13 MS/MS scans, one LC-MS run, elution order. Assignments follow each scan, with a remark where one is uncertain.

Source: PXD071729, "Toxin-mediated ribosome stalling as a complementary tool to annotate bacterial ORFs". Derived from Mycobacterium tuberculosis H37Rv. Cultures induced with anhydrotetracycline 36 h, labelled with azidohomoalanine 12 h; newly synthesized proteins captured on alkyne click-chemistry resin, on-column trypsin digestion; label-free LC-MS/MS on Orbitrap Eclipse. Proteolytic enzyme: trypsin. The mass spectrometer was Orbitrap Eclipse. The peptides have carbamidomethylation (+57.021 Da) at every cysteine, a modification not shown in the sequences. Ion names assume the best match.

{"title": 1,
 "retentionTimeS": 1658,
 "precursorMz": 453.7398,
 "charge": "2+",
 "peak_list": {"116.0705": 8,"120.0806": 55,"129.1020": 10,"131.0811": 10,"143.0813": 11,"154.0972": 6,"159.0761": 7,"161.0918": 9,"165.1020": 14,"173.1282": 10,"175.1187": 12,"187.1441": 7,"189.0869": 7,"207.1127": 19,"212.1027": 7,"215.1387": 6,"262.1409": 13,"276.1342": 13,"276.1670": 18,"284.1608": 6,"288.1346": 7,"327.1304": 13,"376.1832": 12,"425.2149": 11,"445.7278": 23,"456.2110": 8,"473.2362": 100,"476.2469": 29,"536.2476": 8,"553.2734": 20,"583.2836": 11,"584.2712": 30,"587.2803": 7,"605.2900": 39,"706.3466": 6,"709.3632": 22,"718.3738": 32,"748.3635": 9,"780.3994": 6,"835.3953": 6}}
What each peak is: nothing assigned
Shortlist: unidentified

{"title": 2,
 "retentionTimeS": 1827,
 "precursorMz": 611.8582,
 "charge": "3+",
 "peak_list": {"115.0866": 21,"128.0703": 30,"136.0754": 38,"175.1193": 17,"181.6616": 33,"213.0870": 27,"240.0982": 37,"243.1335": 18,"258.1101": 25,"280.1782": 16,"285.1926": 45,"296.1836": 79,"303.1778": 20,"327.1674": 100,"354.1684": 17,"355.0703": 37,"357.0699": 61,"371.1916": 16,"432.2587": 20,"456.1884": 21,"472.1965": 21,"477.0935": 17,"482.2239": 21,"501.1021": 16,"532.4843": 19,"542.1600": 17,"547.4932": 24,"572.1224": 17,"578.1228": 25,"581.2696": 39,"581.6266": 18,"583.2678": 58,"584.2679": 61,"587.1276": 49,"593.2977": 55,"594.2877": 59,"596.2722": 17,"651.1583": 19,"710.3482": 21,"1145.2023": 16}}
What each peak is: nothing assigned
Shortlist: not identified

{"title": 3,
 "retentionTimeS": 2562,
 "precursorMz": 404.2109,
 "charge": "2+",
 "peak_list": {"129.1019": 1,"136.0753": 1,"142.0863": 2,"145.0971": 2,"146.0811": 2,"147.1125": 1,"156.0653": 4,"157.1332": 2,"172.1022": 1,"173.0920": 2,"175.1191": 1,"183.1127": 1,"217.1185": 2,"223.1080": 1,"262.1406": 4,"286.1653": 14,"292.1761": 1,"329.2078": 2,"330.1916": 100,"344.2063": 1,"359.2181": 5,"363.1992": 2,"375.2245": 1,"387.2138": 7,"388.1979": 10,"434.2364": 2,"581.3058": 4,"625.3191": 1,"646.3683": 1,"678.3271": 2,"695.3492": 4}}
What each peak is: nothing assigned
Shortlist: no peptide assigned

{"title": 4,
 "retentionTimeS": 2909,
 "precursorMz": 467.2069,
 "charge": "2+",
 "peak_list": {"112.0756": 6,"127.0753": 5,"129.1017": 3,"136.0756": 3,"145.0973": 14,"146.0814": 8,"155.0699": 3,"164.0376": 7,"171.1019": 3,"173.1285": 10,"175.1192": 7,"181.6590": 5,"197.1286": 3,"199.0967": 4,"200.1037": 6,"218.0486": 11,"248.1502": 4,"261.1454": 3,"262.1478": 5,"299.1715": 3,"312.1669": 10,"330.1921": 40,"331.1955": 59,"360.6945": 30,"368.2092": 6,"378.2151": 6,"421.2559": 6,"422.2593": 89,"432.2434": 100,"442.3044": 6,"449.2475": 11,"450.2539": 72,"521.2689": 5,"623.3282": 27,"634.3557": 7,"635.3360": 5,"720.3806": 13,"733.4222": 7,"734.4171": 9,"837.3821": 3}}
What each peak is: nothing assigned
Shortlist: none found

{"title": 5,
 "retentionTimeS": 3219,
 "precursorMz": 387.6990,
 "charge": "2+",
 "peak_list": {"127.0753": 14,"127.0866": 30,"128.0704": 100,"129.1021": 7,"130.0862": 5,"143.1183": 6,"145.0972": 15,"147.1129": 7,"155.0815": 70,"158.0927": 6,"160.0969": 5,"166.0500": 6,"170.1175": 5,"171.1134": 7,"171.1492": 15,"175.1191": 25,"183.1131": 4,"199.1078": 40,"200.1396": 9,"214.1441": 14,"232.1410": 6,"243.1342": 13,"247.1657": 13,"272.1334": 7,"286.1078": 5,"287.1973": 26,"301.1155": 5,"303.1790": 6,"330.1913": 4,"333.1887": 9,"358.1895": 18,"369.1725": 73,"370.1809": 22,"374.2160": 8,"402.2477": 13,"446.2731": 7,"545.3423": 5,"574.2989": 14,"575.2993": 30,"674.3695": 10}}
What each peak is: 158.0927 is y1-NH3 | 175.1191 is y1 | 232.1410 is y2 | 303.1790 is y3 | 402.2477 is y4
Shortlist:
- DWAVAGR - probable

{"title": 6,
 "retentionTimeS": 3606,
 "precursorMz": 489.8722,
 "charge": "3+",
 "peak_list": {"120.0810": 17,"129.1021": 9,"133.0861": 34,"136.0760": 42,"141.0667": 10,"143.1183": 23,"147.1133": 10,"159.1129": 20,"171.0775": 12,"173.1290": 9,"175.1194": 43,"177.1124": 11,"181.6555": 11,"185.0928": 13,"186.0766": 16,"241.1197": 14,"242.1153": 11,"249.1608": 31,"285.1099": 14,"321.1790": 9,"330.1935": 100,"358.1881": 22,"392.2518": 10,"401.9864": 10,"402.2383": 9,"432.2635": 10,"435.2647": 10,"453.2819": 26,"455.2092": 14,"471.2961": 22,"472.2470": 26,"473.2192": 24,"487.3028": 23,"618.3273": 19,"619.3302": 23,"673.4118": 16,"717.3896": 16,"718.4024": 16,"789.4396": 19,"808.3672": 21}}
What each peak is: nothing assigned
Shortlist: no confident match

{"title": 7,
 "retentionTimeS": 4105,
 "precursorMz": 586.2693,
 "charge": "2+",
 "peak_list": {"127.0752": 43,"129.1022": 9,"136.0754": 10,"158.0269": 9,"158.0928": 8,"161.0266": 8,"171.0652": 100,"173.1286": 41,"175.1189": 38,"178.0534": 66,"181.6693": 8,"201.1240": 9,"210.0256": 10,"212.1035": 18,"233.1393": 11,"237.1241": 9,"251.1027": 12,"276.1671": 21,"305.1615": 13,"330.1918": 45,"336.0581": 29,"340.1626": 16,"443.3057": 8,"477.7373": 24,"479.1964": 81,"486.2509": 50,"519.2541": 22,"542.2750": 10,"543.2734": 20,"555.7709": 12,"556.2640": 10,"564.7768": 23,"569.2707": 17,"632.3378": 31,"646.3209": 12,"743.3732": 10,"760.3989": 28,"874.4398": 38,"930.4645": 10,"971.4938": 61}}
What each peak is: nothing assigned
Shortlist: unassigned

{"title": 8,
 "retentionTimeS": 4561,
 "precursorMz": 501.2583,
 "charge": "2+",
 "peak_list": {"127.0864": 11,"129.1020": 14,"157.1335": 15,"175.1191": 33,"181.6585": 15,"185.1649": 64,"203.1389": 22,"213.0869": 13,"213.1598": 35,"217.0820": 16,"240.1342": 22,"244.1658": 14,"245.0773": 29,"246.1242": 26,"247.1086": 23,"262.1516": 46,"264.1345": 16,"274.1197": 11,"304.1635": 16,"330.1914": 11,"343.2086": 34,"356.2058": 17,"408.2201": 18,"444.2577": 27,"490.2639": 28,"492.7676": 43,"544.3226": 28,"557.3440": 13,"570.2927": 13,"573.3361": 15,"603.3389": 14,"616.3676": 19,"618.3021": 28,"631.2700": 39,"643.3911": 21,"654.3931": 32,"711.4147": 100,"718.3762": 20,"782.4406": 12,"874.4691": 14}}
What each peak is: nothing assigned
Shortlist: no peptide assigned
A peptide near this m/z would explain some peaks: QYGPLTPAR [z=2] - 175.1191 is y1 | 343.2086 is y3 | 444.2577 is y4 | 557.3440 is y5 | 654.3931 is y6 | 711.4147 is y7

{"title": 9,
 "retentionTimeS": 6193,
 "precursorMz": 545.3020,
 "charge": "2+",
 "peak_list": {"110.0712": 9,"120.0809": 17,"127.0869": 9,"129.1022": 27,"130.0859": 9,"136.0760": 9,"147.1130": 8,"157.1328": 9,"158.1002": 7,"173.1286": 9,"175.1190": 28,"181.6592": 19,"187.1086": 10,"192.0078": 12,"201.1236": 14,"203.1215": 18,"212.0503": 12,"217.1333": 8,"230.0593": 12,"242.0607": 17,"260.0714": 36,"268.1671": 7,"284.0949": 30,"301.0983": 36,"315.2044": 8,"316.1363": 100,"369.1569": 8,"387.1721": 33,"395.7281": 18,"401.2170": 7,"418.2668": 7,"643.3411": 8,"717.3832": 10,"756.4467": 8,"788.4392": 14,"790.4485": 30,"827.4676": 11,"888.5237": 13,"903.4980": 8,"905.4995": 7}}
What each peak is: nothing assigned
Shortlist: none found

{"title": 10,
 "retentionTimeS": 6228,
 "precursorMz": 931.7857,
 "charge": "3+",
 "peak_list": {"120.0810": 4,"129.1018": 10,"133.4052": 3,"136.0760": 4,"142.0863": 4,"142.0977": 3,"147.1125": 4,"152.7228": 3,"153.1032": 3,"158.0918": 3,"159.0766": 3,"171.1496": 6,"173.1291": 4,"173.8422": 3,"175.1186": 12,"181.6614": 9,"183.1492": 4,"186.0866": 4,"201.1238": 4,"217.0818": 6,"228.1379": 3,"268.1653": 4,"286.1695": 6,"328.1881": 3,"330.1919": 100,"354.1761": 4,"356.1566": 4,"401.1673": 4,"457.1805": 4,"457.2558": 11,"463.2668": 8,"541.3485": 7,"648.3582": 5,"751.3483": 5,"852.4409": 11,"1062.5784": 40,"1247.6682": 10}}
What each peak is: nothing assigned
Shortlist: unidentified

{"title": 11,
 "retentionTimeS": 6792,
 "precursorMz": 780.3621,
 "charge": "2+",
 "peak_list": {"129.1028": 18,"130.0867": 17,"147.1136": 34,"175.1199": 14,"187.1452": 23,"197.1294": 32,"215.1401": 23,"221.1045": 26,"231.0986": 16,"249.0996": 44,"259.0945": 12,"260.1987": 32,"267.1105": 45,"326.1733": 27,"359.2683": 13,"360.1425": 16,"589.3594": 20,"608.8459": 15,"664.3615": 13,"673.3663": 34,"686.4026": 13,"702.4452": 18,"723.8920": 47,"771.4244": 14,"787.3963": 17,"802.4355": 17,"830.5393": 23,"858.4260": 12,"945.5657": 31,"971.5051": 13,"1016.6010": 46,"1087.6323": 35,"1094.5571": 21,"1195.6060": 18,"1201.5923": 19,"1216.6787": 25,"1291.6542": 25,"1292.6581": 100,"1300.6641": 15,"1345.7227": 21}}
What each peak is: 175.1199 is y1 | 802.4355 is y6
Shortlist:
- MPDDDLAWNDLVR - unlikely

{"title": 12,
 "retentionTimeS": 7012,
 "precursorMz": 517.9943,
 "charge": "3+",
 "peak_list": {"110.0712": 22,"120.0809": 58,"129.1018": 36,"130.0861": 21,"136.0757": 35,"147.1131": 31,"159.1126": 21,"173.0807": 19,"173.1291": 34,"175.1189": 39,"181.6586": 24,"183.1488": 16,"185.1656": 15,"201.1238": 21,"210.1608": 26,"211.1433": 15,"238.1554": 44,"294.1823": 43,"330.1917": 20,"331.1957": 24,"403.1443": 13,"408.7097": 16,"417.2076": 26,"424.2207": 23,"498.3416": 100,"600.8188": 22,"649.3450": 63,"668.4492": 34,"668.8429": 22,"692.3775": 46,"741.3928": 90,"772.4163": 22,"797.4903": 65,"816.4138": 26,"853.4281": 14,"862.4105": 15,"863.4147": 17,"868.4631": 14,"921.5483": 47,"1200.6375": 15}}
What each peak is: nothing assigned
Shortlist: no peptide assigned

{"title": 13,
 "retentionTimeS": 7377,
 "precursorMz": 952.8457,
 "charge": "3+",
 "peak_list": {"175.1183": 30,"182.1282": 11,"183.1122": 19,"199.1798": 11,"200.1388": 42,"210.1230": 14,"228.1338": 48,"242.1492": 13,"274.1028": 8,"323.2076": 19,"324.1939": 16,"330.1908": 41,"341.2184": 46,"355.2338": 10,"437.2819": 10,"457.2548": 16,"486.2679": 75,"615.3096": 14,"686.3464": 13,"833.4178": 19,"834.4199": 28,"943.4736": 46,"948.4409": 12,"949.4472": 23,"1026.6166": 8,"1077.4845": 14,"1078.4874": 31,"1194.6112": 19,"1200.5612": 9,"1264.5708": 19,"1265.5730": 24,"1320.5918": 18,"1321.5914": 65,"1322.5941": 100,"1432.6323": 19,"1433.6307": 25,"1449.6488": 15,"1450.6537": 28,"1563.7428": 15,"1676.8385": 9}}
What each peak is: nothing assigned
Shortlist: no peptide assigned
A peptide near this m/z would explain some peaks: QVLLQGWEDFAEPVDR [z=2] - 175.1183 is y1 | 228.1338 is b2 | 341.2184 is b3 | 486.2679 is y4 | 615.3096 is y5 | 686.3464 is y6 | 833.4178 is y7 | 948.4409 is y8 | 1077.4845 is y9 | 1320.5918 is y11